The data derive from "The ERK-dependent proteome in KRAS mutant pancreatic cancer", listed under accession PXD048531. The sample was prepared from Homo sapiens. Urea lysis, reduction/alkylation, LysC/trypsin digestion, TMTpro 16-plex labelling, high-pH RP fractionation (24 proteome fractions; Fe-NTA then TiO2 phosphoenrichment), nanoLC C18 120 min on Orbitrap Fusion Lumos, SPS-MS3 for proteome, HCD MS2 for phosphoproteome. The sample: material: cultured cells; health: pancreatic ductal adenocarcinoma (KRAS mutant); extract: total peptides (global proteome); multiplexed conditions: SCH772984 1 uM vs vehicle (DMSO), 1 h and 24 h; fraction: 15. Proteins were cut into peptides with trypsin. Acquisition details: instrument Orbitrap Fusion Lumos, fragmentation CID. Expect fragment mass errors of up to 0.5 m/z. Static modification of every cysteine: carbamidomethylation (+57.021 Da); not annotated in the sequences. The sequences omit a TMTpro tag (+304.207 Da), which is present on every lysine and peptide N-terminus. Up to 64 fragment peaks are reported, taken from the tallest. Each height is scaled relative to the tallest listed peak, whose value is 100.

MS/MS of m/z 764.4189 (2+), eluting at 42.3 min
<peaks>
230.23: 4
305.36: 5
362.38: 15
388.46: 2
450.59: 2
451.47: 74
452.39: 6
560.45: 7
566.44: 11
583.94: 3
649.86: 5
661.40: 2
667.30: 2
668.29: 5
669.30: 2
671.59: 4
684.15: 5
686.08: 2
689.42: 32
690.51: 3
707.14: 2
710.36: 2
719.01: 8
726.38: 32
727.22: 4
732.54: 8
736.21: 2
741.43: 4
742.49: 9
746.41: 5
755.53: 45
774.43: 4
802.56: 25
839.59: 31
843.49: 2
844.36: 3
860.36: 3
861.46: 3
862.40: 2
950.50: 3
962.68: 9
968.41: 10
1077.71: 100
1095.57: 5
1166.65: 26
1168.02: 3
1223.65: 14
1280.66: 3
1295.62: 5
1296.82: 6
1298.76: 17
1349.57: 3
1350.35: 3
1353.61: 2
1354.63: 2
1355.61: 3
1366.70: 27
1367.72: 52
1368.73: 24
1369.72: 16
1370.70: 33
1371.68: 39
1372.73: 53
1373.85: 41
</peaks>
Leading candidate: GPTEICDK
Conf.: near certain
Mods: only the fixed ones
Elemental formula: C53[13C]14H112N12[15N]4O21S
Calculated monoisotopic mass: 1526.8260 Da
Precursor mass error: -1.8 ppm
Bond coverage: 6 of 7
Taxon: Homo sapiens
Residues the ladder does not order: P2-T3
Peak identities: 362.38 is b1; 451.47 is y1; 452.39 is y1 M+1; 560.45 is b3; 566.44 is y2; 583.94 is y7^2+; 671.59 is b4-H2O; 689.42 is b4; 690.51 is b4 M+1; 726.38 is y3; 727.22 is y3 M+1; 755.53 is precursor-H2O^2+; 802.56 is b5; 839.59 is y4; 950.50 is y5-H2O; 962.68 is b6; 968.41 is y5; 1077.71 is b7; 1166.65 is y7